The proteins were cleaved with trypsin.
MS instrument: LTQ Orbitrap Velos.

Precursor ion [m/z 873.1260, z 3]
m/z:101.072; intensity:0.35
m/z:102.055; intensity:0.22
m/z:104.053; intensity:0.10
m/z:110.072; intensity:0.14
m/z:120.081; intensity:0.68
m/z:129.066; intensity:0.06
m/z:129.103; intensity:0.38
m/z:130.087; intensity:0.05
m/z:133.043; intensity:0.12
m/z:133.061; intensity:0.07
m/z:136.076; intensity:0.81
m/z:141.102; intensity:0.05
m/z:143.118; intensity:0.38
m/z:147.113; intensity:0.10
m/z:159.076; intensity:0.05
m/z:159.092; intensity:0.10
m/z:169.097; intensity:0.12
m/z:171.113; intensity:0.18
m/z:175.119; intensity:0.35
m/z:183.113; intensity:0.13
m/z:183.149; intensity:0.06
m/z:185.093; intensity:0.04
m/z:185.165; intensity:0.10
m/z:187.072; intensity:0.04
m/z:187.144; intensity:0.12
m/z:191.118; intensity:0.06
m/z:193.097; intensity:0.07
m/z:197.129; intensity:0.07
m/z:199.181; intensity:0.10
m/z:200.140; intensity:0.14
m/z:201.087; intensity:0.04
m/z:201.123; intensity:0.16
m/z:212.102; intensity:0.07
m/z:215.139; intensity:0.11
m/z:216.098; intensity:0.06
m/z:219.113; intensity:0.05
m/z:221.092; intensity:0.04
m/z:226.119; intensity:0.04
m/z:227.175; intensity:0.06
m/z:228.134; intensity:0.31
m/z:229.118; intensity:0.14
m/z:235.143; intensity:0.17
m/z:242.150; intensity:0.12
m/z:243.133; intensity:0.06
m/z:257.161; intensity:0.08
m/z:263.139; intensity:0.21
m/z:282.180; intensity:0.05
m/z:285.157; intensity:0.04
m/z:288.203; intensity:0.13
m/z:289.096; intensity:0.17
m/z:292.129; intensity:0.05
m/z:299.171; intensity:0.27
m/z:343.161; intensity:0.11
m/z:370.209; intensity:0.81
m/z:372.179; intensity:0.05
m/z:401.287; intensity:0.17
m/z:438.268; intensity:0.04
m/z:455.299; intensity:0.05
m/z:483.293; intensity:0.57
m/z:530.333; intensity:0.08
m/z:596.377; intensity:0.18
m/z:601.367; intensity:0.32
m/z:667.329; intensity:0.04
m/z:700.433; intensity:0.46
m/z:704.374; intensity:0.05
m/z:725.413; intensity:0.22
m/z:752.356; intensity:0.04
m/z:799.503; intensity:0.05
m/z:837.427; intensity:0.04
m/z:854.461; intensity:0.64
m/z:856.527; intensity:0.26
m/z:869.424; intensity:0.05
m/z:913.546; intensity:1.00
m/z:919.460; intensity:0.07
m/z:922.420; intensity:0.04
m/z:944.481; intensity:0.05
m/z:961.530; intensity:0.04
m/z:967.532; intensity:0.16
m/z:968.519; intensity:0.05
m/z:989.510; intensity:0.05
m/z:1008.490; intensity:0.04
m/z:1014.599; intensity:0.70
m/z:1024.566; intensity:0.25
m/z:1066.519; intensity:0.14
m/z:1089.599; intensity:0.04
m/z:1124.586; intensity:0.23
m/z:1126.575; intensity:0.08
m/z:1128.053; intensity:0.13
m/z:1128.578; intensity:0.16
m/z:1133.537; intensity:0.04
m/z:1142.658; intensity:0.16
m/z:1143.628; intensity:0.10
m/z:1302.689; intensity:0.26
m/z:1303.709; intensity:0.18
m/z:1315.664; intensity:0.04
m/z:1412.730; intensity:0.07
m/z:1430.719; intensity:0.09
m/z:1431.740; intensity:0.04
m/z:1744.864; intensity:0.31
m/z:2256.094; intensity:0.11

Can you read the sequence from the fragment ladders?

The precursor has m/z 873.1260 and charge 3+, which gives a neutral mass of 2616.356 Da.

y series, C-terminal residue first, counted from water plus a proton (19.018):
y1 175.119: +156.101 = R
y2 288.203: +113.084 = L/I
y3 401.287: +113.084 = L/I
y4 530.333: +129.046 = E
y5 601.367: +71.034 = A
y6 700.433: +99.066 = V
y7 799.503: +99.070 = V
y8 856.527: +57.024 = G
y9 913.546: +57.019 = G
y10 1014.599: +101.053 = T
y11 1142.658: +128.059 = Q
y12 1302.689: +160.031 = C(+57.02)
Difference between MH+ and the last y ion: 1314.67 = an unread stretch

b series, reading in from the N-terminus, initial value a proton (1.007):
b1 171.113: +170.106 = L/I with the terminal +57.02
b2 228.134: +57.021 = G
b3 299.171: +71.037 = A
b4 370.209: +71.038 = A
b5 483.293: +113.084 = L/I
b6 596.377: +113.084 = L/I
b7 725.413: +129.036 = E
b8 854.461: +129.048 = E
b10 1024.566: +170.105 = a gap that fits A + V, or G + L/I (order open)

Joining the ladders at b 1024.566 and y 1302.689: 291.12 = a gap that fits Q + Y (order open)

What the steps support is (cam)-LGAALLEE{170.105}{291.12}C(cam)QTGGVVAELLR; they leave the rest open. I and L are not distinguished.

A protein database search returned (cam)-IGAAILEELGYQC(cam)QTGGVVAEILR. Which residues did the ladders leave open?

170.105 Da is LG, whose residues add up to 170.106.
291.12 Da is YQ, whose residues add up to 291.122.
The peptide's calculated mass is 2616.358 Da.

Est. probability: 90%
Fragment matches: 175.119 -> y1, 288.203 -> y2, 401.287 -> y3, 530.333 -> y4, 601.367 -> y5, 700.433 -> y6, 799.503 -> y7, 856.527 -> y8, 913.546 -> y9, 1014.599 -> y10, 1142.658 -> y11, 1302.689 -> y12, 1124.586 -> y20(2+), 171.113 -> b1, 228.134 -> b2, 299.171 -> b3, 370.209 -> b4, 483.293 -> b5, 596.377 -> b6, 725.413 -> b7, 854.461 -> b8, 1024.566 -> b10, 1412.730 -> y13-H2O, 143.118 -> a1, 200.140 -> a2, 455.299 -> a5, 129.066 -> GA internal, 159.076 -> TG internal, 193.097 -> GY-CO internal, 199.181 -> IL-CO internal, 201.087 -> AE internal, 215.139 -> LE-CO internal, 216.098 -> TGG internal, 221.092 -> GY internal, 227.175 -> IL internal, 243.133 -> LE internal, 289.096 -> QC(cam) internal, 292.129 -> YQ internal, 372.179 -> LEE internal, 101.072 -> Imm-Q, 102.055 -> Imm-E, 133.043 -> Imm-C(cam), 136.076 -> Imm-Y